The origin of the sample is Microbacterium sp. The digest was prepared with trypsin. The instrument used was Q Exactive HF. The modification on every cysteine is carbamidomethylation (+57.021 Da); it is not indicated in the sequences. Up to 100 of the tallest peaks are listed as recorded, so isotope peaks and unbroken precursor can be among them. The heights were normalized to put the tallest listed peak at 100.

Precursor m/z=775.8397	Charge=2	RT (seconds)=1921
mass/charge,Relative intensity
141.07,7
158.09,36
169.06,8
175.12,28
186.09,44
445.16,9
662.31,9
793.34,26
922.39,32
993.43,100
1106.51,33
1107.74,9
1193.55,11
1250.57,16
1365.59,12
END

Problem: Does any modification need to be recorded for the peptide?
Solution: No.

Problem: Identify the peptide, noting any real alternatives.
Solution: NADGSIAEMCGNGVR - near certain

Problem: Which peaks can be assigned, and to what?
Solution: 158.09 a(2), 169.06 b(2)-NH3, 175.12 y(1), 186.09 b(2), 445.16 b(5), 662.31 y(6), 793.34 y(7), 922.39 y(8), 993.43 y(9), 1106.51 y(10), 1193.55 y(11), 1250.57 y(12), 1365.59 y(13)